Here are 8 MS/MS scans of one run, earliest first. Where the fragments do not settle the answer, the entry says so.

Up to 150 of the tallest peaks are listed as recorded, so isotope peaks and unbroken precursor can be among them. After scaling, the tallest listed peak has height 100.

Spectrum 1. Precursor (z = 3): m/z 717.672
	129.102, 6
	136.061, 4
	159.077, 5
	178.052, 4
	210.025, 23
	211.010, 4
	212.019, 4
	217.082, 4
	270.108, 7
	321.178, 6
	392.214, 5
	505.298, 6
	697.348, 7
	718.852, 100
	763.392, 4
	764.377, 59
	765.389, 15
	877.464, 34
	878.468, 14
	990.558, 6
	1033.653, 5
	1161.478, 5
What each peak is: 129.102: y1-H2O, 159.077: b2, 217.082: SE internal, 270.108: b3-H2O, 321.178: y3, 392.214: y4, 505.298: y5, 764.377: y8, 877.464: y9, 878.468: y9 isotope, 990.558: y10, 1161.478: b11
Suggested sequence: ASEANDKN(+0.98)DNTIIGSDLASSK
Est. probability: 0.30
Could also be: ASEANDKNDN(+0.98)TIIGSDLASSK (confidence 0.30); ASEAN(+0.98)DKNDNTIIGSDLASSK (confidence 0.30)

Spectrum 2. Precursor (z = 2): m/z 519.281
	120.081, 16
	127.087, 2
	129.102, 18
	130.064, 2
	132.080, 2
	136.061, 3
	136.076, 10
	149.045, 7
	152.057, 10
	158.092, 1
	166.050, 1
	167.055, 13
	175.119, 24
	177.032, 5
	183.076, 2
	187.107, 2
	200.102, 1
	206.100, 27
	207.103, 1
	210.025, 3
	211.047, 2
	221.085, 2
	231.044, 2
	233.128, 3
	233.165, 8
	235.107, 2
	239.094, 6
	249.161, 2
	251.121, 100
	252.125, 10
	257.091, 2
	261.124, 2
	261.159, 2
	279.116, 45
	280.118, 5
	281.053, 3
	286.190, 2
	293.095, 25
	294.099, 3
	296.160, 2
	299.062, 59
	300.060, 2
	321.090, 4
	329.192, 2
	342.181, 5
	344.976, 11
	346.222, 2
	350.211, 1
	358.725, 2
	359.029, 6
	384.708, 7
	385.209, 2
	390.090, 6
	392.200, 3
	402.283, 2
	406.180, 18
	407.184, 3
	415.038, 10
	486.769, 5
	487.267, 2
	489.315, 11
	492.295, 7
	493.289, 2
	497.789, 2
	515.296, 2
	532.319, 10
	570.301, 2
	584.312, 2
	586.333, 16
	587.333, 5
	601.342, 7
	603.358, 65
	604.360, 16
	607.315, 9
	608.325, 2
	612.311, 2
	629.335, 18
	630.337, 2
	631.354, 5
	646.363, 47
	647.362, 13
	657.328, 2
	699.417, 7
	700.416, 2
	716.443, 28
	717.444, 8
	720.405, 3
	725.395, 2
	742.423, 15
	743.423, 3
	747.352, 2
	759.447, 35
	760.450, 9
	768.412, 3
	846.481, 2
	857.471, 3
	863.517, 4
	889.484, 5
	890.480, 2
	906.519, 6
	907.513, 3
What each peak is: 120.081: immonium F, 158.092: y1-NH3, 175.119: y1, 187.107: SV internal, 233.165: FI-CO internal, 251.121: a2, 252.125: a2 isotope, 261.159: FI internal, 279.116: b2, 280.118: b2 isotope, 329.192: y2-NH3, 346.222: y2, 392.200: b3, 515.296: y4-NH3, 532.319: y4, 629.335: y5-NH3, 630.337: y5-NH3 isotope, 646.363: y5, 647.362: y5 isotope, 742.423: y6-NH3, 743.423: y6-NH3 isotope, 759.447: y6, 760.450: y6 isotope, 889.484: y7-NH3, 890.480: y7-NH3 isotope, 906.519: y7
Suggested sequence: MFINSVK(+43.01)R
Est. probability: 0.90
Chemical formula: C45H76N14O12S
Monoisotopic mass: 1036.5488 Da
Intensity explained: 42%
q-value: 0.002
Residues the ladder does not order: S5-V6

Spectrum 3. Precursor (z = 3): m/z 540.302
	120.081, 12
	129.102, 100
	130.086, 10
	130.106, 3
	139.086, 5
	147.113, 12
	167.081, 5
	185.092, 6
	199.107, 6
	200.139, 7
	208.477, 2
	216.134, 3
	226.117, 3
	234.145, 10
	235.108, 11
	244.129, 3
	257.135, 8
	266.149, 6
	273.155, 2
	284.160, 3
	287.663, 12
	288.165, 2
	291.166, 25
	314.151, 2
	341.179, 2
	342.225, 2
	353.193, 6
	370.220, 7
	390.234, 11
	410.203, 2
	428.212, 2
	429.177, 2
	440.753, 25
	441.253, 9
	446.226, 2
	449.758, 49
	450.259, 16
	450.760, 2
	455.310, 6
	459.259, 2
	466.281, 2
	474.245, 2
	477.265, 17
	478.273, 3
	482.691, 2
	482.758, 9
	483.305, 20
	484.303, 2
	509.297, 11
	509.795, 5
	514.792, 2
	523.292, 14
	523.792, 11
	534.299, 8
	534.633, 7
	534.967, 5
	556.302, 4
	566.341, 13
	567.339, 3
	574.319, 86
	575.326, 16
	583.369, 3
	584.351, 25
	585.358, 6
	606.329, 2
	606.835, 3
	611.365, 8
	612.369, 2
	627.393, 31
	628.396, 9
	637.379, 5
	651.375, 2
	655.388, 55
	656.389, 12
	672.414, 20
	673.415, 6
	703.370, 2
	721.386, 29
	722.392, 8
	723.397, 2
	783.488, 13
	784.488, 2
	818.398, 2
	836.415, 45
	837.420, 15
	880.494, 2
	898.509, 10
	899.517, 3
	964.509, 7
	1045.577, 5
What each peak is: 120.081: immonium F, 129.102: y1-H2O, 130.086: y1-NH3, 130.106: y1-H2O isotope, 147.113: y1, 167.081: PS-H2O internal, 185.092: PS internal, 200.139: AK internal, 216.134: y2-H2O, 234.145: y2, 244.129: KD internal, 257.135: b2, 266.149: PSV-H2O internal, 273.155: y3-H2O, 284.160: PSV internal, 287.663: y6 2+, 288.165: y6 2+ isotope, 291.166: y3, 341.179: PSVG internal, 342.225: a3, 353.193: b3-NH3, 370.220: b3, 390.234: y4, 428.212: PSVGS internal, 440.753: b8-H2O 2+, 441.253: b8-H2O 2+ isotope, 449.758: b8 2+, 450.259: b8 2+ isotope, 450.760: b8 2+ 2nd isotope, 455.310: a4, 459.259: y5-H2O, 466.281: b4-NH3, 474.245: y9-NH3 2+, 477.265: y5, 482.758: y9 2+, 483.305: b4, 523.292: b9 2+, 523.792: b9 2+ isotope, 534.299: prec-H2O 3+, 534.633: prec-H2O 3+ isotope, 534.967: prec-H2O 3+ 2nd isotope, 566.341: b5-H2O, 567.339: b5-H2O isotope, 574.319: y6, 575.326: y6 isotope, 584.351: b5, 585.358: b5 isotope, 606.329: b11-H2O 2+, 606.835: b11-H2O 2+ isotope, 627.393: a6, 628.396: a6 isotope, 637.379: b6-H2O, 655.388: b6, 656.389: b6 isotope, 703.370: y7-H2O, 721.386: y7, 722.392: y7 isotope, 723.397: y7 2nd isotope, 783.488: b7, 784.488: b7 isotope, 818.398: y8-H2O, 836.415: y8, 837.420: y8 isotope, 880.494: b8-H2O, 898.509: b8, 899.517: b8 isotope, 964.509: y9, 1045.577: b9
Suggested sequence: (+43.01)-GRILTAKDFPSVGSK
Est. probability: 0.45
Could also be: (+43.01)-GRLLTAKDFPSVGSK (confidence 0.45)

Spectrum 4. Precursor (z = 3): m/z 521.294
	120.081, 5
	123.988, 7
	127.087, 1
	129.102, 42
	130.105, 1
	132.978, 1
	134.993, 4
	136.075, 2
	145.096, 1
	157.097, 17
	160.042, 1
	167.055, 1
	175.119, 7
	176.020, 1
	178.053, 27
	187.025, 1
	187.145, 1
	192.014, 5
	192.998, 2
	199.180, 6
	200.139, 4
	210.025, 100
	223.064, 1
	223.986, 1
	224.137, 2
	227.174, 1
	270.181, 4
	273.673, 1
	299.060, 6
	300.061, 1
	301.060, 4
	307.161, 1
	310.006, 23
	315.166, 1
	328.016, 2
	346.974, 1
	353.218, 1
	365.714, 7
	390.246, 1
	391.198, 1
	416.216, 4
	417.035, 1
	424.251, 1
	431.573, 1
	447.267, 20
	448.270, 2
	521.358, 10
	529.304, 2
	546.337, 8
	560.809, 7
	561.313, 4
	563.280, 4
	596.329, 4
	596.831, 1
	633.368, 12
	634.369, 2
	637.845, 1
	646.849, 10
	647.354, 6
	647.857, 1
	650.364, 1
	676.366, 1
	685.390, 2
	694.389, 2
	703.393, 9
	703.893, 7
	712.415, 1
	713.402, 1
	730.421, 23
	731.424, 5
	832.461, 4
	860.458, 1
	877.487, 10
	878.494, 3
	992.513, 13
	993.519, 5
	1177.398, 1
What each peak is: 120.081: immonium F, 129.102: a1, 130.105: a1 isotope, 157.097: b1, 175.119: y1, 200.139: AK internal, 224.137: y4 2+, 270.181: b2, 273.673: y5 2+, 315.166: AKD internal, 353.218: b3-H2O, 365.714: y7 2+, 390.246: y3, 391.198: KDF internal, 416.216: TAKD internal, 424.251: b4-H2O, 431.573: y12 3+, 447.267: y4, 448.270: y4 isotope, 529.304: y5-NH3, 546.337: y5, 560.809: y10 2+, 561.313: y10 2+ isotope, 596.329: y11 2+, 596.831: y11 2+ isotope, 633.368: y6, 634.369: y6 isotope, 637.845: y12-H2O 2+, 646.849: y12 2+, 647.354: y12 2+ isotope, 647.857: y12 2+ 2nd isotope, 685.390: b6, 694.389: b13 2+, 703.393: y13 2+, 703.893: y13 2+ isotope, 712.415: y7-H2O, 713.402: y7-NH3, 730.421: y7, 731.424: y7 isotope, 832.461: b7, 860.458: y8-NH3, 877.487: y8, 878.494: y8 isotope, 992.513: y9, 993.519: y9 isotope
Suggested sequence: (+43.01)-ILTAKDFPSVGSKR
Est. probability: 0.45
Could also be: (+43.01)-LLTAKDFPSVGSKR (confidence 0.45)

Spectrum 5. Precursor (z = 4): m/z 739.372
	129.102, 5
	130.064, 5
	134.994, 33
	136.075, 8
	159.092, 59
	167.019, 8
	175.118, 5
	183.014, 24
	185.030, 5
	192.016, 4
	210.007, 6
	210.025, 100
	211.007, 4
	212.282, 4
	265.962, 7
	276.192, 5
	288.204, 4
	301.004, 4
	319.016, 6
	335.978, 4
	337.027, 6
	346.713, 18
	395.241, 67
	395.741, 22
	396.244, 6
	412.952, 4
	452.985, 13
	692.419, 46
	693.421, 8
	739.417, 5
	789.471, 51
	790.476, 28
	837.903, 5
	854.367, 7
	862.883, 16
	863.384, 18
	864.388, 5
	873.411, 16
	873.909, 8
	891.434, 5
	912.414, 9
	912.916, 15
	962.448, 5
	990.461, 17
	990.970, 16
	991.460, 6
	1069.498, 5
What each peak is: 159.092: immonium W, 175.118: y1, 346.713: y6 2+, 395.241: y7 2+, 395.741: y7 2+ isotope, 396.244: y7 2+ 2nd isotope, 692.419: y6, 693.421: y6 isotope, 789.471: y7, 790.476: y7 isotope, 854.367: b17-NH3 2+, 862.883: b17 2+, 863.384: b17 2+ isotope, 912.414: b18 2+, 912.916: b18 2+ isotope, 990.461: b20 2+, 990.970: b20 2+ isotope
Suggested sequence: (+43.01)-SAESSSHQGASPPRSSQVVGWPPIGLHR
Est. probability: 0.30

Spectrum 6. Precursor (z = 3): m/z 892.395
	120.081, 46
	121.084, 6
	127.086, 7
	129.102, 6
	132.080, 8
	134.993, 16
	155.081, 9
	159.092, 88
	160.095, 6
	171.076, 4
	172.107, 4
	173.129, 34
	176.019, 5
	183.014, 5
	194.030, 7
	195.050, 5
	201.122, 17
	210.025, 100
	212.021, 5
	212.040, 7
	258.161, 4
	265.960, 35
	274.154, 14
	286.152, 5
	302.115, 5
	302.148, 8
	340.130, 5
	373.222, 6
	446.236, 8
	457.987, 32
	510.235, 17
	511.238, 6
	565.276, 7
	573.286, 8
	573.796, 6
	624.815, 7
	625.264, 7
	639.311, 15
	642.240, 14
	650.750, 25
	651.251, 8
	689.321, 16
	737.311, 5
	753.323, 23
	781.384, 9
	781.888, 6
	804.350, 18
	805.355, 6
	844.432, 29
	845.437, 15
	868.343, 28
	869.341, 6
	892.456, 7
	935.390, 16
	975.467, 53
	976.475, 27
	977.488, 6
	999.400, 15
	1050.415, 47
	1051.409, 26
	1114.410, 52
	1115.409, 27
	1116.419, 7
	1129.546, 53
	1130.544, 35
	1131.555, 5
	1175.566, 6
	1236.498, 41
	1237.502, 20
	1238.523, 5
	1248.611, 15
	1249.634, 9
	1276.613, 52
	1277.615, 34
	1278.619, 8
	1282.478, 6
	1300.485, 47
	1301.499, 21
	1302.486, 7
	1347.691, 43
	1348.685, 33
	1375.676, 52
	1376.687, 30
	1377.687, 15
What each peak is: 120.081: immonium F, 121.084: immonium F isotope, 127.086: GP-CO internal, 155.081: GP internal, 159.092: immonium W, 160.095: immonium W isotope, 173.129: a2, 201.122: b2, 258.161: VW-CO internal, 286.152: VW internal, 302.115: WN(+0.98) internal, 302.148: PGF internal, 446.236: y4-CH4SO, 510.235: y4, 511.238: y4 isotope, 565.276: b11 2+, 625.264: y5, 642.240: y10-NH3 2+, 650.750: y10 2+, 651.251: y10 2+ isotope, 689.321: y6-CH4SO, 753.323: y6, 781.384: b14 2+, 781.888: b14 2+ isotope, 804.350: y7-CH4SO, 805.355: y7-CH4SO isotope, 844.432: b8, 845.437: b8 isotope, 868.343: y7, 869.341: y7 isotope, 935.390: y8-CH4SO, 975.467: b9, 976.475: b9 isotope, 999.400: y8, 1050.415: y9-CH4SO, 1051.409: y9-CH4SO isotope, 1114.410: y9, 1115.409: y9 isotope, 1116.419: y9 2nd isotope, 1129.546: b11, 1130.544: b11 isotope, 1131.555: b11 2nd isotope, 1236.498: y10-CH4SO, 1237.502: y10-CH4SO isotope, 1248.611: a12, 1276.613: b12, 1277.615: b12 isotope, 1278.619: b12 2nd isotope, 1282.478: y10-H2O, 1300.485: y10, 1301.499: y10 isotope, 1347.691: a13, 1348.685: a13 isotope, 1375.676: b13, 1376.687: b13 isotope, 1377.687: b13 2nd isotope
Suggested sequence: TVAGPRFDMPGFVWN(+0.98)MDQDSTM(+15.99)R
Est. probability: 0.90
Chemical formula: C115H171N31O37S3
Monoisotopic mass: 2674.1614 Da
Intensity explained: 78%
Residues the ladder does not order: T1-V2, A3-D8, P10-G11, S20-R23

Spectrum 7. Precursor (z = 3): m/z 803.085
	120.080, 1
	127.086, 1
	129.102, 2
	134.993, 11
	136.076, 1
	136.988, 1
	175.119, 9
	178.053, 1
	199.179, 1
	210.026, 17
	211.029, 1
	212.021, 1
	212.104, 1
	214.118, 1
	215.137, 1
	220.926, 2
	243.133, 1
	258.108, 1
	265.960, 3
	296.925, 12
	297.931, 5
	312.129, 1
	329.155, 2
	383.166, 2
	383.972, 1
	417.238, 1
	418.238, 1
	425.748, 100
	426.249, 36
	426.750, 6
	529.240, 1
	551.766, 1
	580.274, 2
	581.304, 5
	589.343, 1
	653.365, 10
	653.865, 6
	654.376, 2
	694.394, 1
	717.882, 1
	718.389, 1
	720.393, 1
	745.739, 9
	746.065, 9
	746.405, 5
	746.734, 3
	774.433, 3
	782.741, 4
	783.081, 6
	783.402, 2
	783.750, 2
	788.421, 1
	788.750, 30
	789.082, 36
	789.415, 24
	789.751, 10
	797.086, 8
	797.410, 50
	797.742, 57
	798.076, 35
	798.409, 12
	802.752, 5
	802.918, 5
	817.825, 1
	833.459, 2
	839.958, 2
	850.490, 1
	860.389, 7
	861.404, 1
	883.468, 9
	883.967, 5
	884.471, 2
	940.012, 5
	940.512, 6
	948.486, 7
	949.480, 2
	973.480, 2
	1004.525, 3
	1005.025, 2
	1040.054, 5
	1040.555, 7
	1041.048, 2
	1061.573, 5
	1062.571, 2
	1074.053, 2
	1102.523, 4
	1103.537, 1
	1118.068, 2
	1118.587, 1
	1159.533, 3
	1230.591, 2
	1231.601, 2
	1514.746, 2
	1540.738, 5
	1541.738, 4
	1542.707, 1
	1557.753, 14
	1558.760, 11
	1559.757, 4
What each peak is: 136.076: immonium Y, 175.119: y1, 215.137: EI-CO internal, 243.133: EI internal, 258.108: EGA internal, 312.129: b2-NH3, 329.155: b2, 383.166: b3-NH3, 417.238: y7-NH3 2+, 418.238: y4, 425.748: y7 2+, 426.249: y7 2+ isotope, 426.750: y7 2+ 2nd isotope, 529.240: b4, 551.766: b9 2+, 580.274: b10 2+, 581.304: y5, 589.343: y10 2+, 653.365: y12 2+, 653.865: y12 2+ isotope, 717.882: y13 2+, 718.389: y13 2+ isotope, 720.393: y6-NH3, 745.739: y20 3+, 774.433: y14 2+, 797.086: prec-H2O 3+, 797.410: prec-NH3 3+, 797.742: prec-NH3 3+ isotope, 798.076: prec-NH3 3+ 2nd isotope, 798.409: prec-NH3 3+ 3rd isotope, 833.459: y7-NH3, 839.958: y15 2+, 850.490: y7, 860.389: b7, 883.468: y16 2+, 883.967: y16 2+ isotope, 884.471: y16 2+ 2nd isotope, 940.012: y17 2+, 940.512: y17 2+ isotope, 948.486: y8-NH3, 973.480: b8, 1004.525: y18 2+, 1005.025: y18 2+ isotope, 1040.054: y19 2+, 1040.555: y19 2+ isotope, 1041.048: y19 2+ 2nd isotope, 1061.573: y9-NH3, 1062.571: y9-NH3 isotope, 1102.523: b9, 1159.533: b10, 1230.591: b11, 1231.601: b11 isotope, 1540.738: b14-NH3, 1541.738: b14-NH3 isotope, 1557.753: b14, 1558.760: b14 isotope, 1559.757: b14 2nd isotope
Suggested sequence: (+43.01)-ERAEISMLEGAVLDIRYGVSR
Est. probability: 0.80

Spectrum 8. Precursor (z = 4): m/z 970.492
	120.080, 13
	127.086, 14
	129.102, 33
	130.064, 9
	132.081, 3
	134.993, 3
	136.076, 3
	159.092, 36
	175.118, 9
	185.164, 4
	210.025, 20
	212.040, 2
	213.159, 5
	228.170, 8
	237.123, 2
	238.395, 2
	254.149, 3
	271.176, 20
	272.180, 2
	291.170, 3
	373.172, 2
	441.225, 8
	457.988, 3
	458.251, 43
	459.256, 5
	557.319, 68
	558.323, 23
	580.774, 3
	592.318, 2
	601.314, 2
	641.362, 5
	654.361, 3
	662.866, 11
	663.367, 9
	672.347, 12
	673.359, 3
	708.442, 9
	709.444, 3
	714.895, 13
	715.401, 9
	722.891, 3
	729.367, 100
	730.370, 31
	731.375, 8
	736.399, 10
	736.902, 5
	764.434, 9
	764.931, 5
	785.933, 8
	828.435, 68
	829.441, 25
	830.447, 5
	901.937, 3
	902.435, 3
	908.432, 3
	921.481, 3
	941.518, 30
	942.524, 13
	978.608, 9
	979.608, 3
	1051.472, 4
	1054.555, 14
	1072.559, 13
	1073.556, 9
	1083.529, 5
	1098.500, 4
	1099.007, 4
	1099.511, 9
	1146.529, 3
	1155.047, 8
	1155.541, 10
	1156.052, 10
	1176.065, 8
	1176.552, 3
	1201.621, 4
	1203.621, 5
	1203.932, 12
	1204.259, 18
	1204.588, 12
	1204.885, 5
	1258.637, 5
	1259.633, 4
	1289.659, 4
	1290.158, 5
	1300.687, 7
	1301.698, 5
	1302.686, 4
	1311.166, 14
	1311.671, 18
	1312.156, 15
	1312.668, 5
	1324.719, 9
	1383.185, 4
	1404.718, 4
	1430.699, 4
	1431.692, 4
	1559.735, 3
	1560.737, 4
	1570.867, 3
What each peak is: 120.080: immonium F, 127.086: b2-H2O 2+, 136.076: immonium Y, 159.092: immonium W, 175.118: y1, 185.164: VL-CO internal, 213.159: VL internal, 254.149: b2-NH3, 271.176: b2, 272.180: b2 isotope, 373.172: EDK internal, 441.225: y3-NH3, 458.251: y3, 459.256: y3 isotope, 557.319: y4, 558.323: y4 isotope, 662.866: b12 2+, 663.367: b12 2+ isotope, 672.347: y5, 708.442: PLRLLD internal, 709.444: PLRLLD internal isotope, 729.367: y6, 730.370: y6 isotope, 731.375: y6 2nd isotope, 736.399: b13 2+, 736.902: b13 2+ isotope, 785.933: b14 2+, 828.435: y7, 829.441: y7 isotope, 830.447: y7 2nd isotope, 901.937: y15 2+, 902.435: y15 2+ isotope, 941.518: y8, 942.524: y8 isotope, 978.608: b8, 979.608: b8 isotope, 1054.555: y9-H2O, 1072.559: y9, 1073.556: y9 isotope, 1098.500: y18 2+, 1099.007: y18 2+ isotope, 1099.511: y18 2+ 2nd isotope, 1146.529: y19-NH3 2+, 1155.047: y19 2+, 1155.541: y19 2+ isotope, 1156.052: y19 2+ 2nd isotope, 1258.637: y10, 1259.633: y10 isotope, 1311.166: b23 2+, 1311.671: b23 2+ isotope, 1324.719: b12, 1430.699: y12, 1431.692: y12 isotope, 1559.735: y13, 1560.737: y13 isotope, 1570.867: b14
Suggested sequence: VK(+43.01)PLRLLDGSSDFVLTYEDKEGDWMLVGDVPWR
Est. probability: 0.40
Could also be: (+43.01)-VKPLRLLDGSSDFVLTYEDKEGDWMLVGDVPWR (confidence 0.40)

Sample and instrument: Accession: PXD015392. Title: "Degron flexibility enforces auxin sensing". Origin (species): Arabidopsis thaliana. In vitro reconstitution of auxin-triggered, SCF-TIR1-dependent ubiquitylation of the Arabidopsis AUX/IAA proteins IAA7 and IAA12, analysed by LC-MS to map ubiquitylated lysines. Related experiments use DSBU crosslinking mass spectrometry of TIR1-AUX/IAA complexes with and without auxin. Digest: trypsin. MS used: Q Exactive Plus.